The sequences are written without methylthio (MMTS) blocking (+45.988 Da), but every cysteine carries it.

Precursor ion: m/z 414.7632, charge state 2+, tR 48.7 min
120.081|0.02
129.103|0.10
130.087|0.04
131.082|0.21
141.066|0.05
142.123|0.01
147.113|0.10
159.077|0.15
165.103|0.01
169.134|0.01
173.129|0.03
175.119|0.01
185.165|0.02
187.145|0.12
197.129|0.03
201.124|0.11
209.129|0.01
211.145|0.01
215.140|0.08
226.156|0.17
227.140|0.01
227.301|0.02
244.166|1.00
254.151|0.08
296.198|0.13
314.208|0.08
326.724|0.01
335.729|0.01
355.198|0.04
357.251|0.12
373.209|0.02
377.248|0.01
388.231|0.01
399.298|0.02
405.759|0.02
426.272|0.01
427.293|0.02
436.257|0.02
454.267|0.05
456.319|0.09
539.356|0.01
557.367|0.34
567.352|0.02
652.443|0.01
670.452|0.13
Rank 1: GTITVIPK
Certainty: high, 99%
Precursor error: +0.2 ppm; Cleavages seen: 6 of 7; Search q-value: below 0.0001; Neutral mass: 827.512 Da
Labelled peaks:
| m/z | ion |
|---|---|
| 129.10 | y1-H2O+ |
| 130.09 | y1-NH3+ |
| 131.08 | a2+ |
| 141.07 | b2-H2O+ |
| 147.11 | y1+ |
| 159.08 | b2+ |
| 173.13 | internal TV-CO |
| 187.15 | internal TI-CO |
| 197.13 | internal TI-H2O |
| 201.12 | internal TV |
| 211.15 | internal IP |
| 215.14 | internal TI |
| 226.16 | y2-H2O+ |
| 227.14 | y2-NH3+ |
| 244.17 | y2+ |
| 254.15 | b3-H2O+ |
| 296.20 | internal ITV-H2O |
| 314.21 | internal ITV |
| 326.72 | y6-H2O++ |
| 335.73 | y6++ |
| 355.20 | b4-H2O+ |
| 357.25 | y3+ |
| 373.21 | b4+ |
| 377.25 | y7-H2O++ |
| 405.76 | precursor-H2O++ |
| 427.29 | internal ITVI |
| 454.27 | b5-H2O+ |
| 456.32 | y4+ |
| 539.36 | y5-H2O+ |
| 557.37 | y5+ |
| 567.35 | b6-H2O+ |
| 652.44 | y6-H2O+ |
| 670.45 | y6+ |

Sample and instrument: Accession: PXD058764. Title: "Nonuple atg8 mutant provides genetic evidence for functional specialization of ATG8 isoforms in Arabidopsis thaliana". The analysed material came from Arabidopsis thaliana. Sample details: strain: Col-0; material: seedlings, 7-day-old; extract: streptavidin pull-down of biotinylated proteins, on-bead trypsin digest. The protease used was trypsin. Fragment spectra were generated by HCD and measured on Orbitrap Exploris 480.